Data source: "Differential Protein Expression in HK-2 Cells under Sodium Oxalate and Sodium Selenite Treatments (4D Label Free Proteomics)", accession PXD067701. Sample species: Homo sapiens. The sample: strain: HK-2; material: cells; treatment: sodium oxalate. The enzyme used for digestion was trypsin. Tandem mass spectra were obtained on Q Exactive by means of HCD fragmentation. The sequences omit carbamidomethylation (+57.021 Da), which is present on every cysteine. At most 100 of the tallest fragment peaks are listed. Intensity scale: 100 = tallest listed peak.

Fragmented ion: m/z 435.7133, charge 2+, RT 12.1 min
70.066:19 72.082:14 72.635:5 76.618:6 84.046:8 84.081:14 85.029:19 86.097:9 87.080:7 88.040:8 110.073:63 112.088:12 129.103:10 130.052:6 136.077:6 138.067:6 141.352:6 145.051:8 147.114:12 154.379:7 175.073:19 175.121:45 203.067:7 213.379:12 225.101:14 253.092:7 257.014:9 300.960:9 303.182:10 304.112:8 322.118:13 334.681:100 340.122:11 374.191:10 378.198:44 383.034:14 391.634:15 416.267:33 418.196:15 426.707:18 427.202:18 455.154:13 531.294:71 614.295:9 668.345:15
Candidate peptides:
1) DSHDLQR: 99%
Mods: none | Formula: C34H55N13O14 | Calculated mass: 869.3991 Da | Precursor error: +14.8 ppm | Matched intensity: 68% | Cleavages seen: 6 of 6 | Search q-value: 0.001 | Species: Homo sapiens | Precursor neutral mass: 869.412 Da | Specificity: one end was not made by the enzyme
Peak identities:
* 84.05 = imm(Q-NH3)
* 86.10 = imm(L/I)
* 88.04 = a1+
* 110.07 = imm(H)
* 112.09 = imm(R-NH3)
* 175.07 = a2+
* 175.12 = y1+
* 203.07 = b2+
* 225.10 = int. SH
* 303.18 = y2+
* 322.12 = b3-H2O+
* 334.68 = y5++
* 340.12 = b3+
* 378.20 = y6++
* 416.27 = y3+
* 426.71 = p-H2O++
* 427.20 = p-NH3++
* 455.15 = b4+
* 531.29 = y4+
* 668.35 = y5+